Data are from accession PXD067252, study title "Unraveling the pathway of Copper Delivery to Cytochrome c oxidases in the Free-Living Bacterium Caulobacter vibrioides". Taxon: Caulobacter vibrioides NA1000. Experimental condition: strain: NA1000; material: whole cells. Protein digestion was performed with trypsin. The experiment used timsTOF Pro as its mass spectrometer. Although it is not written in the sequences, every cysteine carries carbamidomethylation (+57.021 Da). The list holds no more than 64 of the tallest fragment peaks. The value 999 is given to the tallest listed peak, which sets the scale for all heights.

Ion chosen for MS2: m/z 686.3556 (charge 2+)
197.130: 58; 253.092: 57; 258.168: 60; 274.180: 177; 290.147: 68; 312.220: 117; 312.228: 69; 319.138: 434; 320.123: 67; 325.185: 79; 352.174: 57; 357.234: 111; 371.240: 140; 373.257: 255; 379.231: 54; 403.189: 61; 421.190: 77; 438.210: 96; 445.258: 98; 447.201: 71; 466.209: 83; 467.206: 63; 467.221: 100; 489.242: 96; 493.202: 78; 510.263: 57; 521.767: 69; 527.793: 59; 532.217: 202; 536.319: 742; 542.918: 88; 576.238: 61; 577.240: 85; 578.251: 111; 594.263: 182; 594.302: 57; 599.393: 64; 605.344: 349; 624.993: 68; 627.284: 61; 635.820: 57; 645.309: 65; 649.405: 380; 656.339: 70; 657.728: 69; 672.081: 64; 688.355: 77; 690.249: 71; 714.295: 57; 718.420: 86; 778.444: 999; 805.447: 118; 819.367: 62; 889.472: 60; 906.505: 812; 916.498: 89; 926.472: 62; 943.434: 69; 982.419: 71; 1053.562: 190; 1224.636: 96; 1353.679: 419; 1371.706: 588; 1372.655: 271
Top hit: FGNFQELYVVR
Estimated confidence: 99%
Explained intensity: 53% | Backbone bonds with an ion: 7 of 10 | Protein match: TonB-dependent receptor (CCNA_03023, A0A0H3CAJ6) | Organism: Caulobacter vibrioides | Measured neutral mass: 1370.697 Da | Specificity: one end was not made by the enzyme | Stretches of unproven order: G2-N3, V9-R11
Peak identities: 319.14 = b(3) | 373.26 = y(3) | 438.21 = a(4) | 447.20 = internal GNFQ | 466.21 = b(4) | 536.32 = y(4) | 577.24 = b(5)-NH3 | 594.26 = b(5) | 649.41 = y(5) | 778.44 = y(6) | 819.37 = b(7)-NH3 | 889.47 = y(7)-NH3 | 906.51 = y(7) | 982.42 = b(8)-NH3 | 1053.56 = y(8) | 1224.64 = y(10) | 1371.71 = prec